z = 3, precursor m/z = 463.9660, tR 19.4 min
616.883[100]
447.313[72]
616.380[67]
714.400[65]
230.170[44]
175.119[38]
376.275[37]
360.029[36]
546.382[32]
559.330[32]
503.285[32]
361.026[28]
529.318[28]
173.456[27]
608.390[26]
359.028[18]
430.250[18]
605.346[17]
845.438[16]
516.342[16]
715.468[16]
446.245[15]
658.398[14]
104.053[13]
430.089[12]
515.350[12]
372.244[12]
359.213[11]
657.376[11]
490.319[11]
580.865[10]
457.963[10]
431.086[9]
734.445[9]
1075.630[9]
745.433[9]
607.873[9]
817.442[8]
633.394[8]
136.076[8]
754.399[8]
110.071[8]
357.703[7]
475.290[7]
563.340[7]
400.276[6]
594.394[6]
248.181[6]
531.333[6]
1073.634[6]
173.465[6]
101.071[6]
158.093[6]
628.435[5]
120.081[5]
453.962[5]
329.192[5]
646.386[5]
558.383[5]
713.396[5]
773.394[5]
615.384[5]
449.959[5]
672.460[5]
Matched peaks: y1 +R = 175.119 | y7++ = 516.342 | b1 +[+229.1629]-E = 359.213 | b2 +S = 446.245 | b3 +I = 559.330 | b4 +V = 658.398 | b5 +S = 745.433 | b7++ +LK[+229.1629] = 608.390 | y1-NH3 = 158.093 | y2-NH3 = 515.350 | y3-NH3 = 628.435 | y4-NH3 = 715.468 | a3 = 531.333 | prec-H2O+++ = 457.963 | intact tag = 230.170
Peptide call: [+229.1629]-ESIVSLK[+229.1629]R [99%]
Modifications: a TMT 6/10/11-plex tag on the N-terminus and a TMT 6/10/11-plex tag on K7
Molecular formula: C56[13C]8H114N14[15N]2O17
Calculated monoisotopic mass: 1388.8757 Da
Precursor error: +0.3 ppm
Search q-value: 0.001
Protein match: Exocyst complex component 3 (EXOC3, O60645)
Location: 502-509
Observed mass: 1388.876 Da
Residues whose order the peaks leave open: L6-K7

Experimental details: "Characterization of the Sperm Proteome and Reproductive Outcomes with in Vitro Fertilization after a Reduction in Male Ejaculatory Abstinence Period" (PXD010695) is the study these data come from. In terms of species, the sample is from Homo sapiens. Sample conditions: material: sperm from semen; clinical group: normal. The digest was prepared with trypsin. Note that the data were acquired on Orbitrap Fusion with HCD fragmentation.